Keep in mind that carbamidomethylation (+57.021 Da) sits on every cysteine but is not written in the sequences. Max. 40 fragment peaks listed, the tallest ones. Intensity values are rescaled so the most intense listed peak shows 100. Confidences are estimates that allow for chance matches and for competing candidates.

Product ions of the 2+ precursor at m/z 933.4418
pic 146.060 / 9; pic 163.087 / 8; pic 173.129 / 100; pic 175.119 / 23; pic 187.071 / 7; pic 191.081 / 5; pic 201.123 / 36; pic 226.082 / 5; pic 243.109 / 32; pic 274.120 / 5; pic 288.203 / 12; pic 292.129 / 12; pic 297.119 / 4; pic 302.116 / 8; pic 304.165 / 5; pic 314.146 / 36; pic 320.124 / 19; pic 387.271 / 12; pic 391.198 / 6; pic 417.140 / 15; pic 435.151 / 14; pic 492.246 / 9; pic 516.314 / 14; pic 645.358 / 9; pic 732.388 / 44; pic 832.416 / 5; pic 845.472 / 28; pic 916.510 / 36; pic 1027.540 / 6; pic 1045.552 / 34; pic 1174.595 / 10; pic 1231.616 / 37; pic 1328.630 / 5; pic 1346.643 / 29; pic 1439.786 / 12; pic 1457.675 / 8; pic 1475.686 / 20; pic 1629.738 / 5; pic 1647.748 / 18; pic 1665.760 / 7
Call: SIW[+3.9949]EDGEEALSEEVLR
ID confidence: very likely
Other contenders: none
PTMs: oxidation to kynurenine on W3
Formula: C79H124N20O32
Calculated monoisotopic mass: 1864.8691 Da
Precursor error: -0.0 ppm
Share of listed intensity explained: 80%
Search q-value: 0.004
Observed mass: 1864.869 Da
Residues the ladder does not order: S1-I2
Annotated peaks:
173.129	a2
732.388	y6
1231.616	y11
201.123	b2
916.510	y8
1045.552	y9
1346.643	y12
845.472	y7
175.119	y1
1475.686	y13
320.124	int W[+3.9949]E
1647.748	y14-H2O
417.140	int W[+3.9949]ED-H2O
435.151	int W[+3.9949]ED
516.314	y4
292.129	int W[+3.9949]E-CO
387.271	y3
288.203	y2
1174.595	y10
645.358	y5
1457.675	y13-H2O
1665.760	y14
187.071	int GE
391.198	b3
1027.540	y9-H2O
304.165	int IW[+3.9949]
1328.630	y12-H2O

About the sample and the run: The study covers Spodoptera frugiperda and Trichoplusia ni. Conditions of this sample: strain: Sf21; material: cells; extract: tryptic peptides, high pH reversed-phase prefractionated; method: MaxQuant Andromeda peak list, HCD FTMS. Digestion: trypsin. Multiply charged fragments may be listed at their singly charged m/z, since the data were charge-deconvoluted.